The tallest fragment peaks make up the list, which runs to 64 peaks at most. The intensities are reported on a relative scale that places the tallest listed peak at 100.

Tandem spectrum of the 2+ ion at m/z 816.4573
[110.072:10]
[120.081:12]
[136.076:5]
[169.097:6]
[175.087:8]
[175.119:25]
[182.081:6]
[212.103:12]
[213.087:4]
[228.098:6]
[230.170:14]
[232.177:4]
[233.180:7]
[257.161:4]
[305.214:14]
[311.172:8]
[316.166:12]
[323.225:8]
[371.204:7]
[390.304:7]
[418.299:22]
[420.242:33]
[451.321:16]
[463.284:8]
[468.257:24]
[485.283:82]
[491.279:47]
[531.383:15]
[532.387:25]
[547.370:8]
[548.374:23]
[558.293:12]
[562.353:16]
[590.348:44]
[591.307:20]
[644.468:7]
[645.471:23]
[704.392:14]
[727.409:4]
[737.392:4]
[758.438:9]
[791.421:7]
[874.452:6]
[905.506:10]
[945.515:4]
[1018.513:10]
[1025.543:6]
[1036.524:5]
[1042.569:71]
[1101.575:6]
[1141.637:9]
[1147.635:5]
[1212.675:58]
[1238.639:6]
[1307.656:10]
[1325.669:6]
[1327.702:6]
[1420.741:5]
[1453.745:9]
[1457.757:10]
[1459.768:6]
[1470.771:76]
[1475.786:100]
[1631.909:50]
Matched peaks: 120.081: imm(F) | 169.097: int(PA) | 175.119: y1 | 212.103: int(PN) | 257.161: y2-NH3 | 305.214: tag ion | 311.172: int(PNV) | 316.166: int(PAF) | 371.204: y3-NH3 | 420.242: b1 | 463.284: a2 | 468.257: y4-NH3 | 485.283: y4 | 491.279: b2 | 558.293: int(PAFIE) | 562.353: a3 | 590.348: b3 | 727.409: y6 | 758.438: b5 | 905.506: b6 | 945.515: y8 | 1025.543: y9-NH3 | 1042.569: y9 | 1141.637: y10 | 1147.635: b8 | 1212.675: y11 | 1631.909: precursor
ID: [TMTpro]-DAVPAFIEPNVR 99%
Mods: a TMTpro tag on the N-terminus | Elemental formula: C68[13C]7H119N17[15N]2O21 | Precursor error: -0.2 ppm | Explained intensity: 53% | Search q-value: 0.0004 | Residues the ladder does not order: I7-E8, P9-V11

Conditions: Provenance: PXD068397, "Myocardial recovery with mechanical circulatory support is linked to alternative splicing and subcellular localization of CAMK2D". The sample comes from Homo sapiens. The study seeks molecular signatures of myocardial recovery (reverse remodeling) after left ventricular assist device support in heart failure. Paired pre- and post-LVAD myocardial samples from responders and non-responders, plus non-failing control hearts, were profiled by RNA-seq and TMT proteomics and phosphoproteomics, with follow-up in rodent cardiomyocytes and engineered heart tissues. For digestion, trypsin was used. MS/MS acquired on Q Exactive HF-X. Peaks come from MaxQuant's processed lists, in which most multiply charged fragments are given as 1+.